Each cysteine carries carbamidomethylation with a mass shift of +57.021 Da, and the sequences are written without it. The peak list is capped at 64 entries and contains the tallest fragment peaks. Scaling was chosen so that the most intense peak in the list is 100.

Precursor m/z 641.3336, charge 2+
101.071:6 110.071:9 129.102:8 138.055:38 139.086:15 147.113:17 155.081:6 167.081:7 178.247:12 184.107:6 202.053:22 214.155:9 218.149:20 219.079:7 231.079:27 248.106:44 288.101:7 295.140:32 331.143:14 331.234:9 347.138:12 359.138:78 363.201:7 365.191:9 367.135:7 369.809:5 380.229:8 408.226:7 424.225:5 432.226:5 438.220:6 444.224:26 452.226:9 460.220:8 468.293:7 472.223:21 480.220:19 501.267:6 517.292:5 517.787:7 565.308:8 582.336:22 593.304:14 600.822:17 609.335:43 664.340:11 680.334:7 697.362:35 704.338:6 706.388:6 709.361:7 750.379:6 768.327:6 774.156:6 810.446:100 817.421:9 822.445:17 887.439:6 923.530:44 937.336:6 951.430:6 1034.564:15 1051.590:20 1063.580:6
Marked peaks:
147.113	y1+
218.149	y2+
331.234	y3+
468.293	y4+
582.336	y5+
697.362	y6+
810.446	y7+
923.530	y8+
1051.590	y9+
231.079	b2+
359.138	b3+
472.223	b4+
951.430	b8+
129.102	y1-H2O+
565.308	y5-NH3+
680.334	y6-NH3+
1034.564	y9-NH3+
517.292	y9-H2O++
517.787	y9-NH3++
331.143	a3+
444.224	a4+
365.191	internal NHL
367.135	internal DNH
480.220	internal IDNH
101.071	imm(Q)
110.071	imm(H)
First choice: [+27.9949]-AMQIIDNHLAK (good)
PTMs: formylation on the N-terminus
Calculated monoisotopic mass: 1280.6547 Da
Error: -1.6 ppm
Share of listed intensity explained: 55%
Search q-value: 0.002
Precursor neutral mass: 1280.653 Da
Residues the ladder does not order: A1-M2

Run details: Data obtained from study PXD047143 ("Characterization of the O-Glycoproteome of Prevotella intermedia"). Taxonomy: Prevotella intermedia ATCC 25611 = DSM 20706. Digestion protease: trypsin. The mass spectrometer was Orbitrap Fusion Lumos.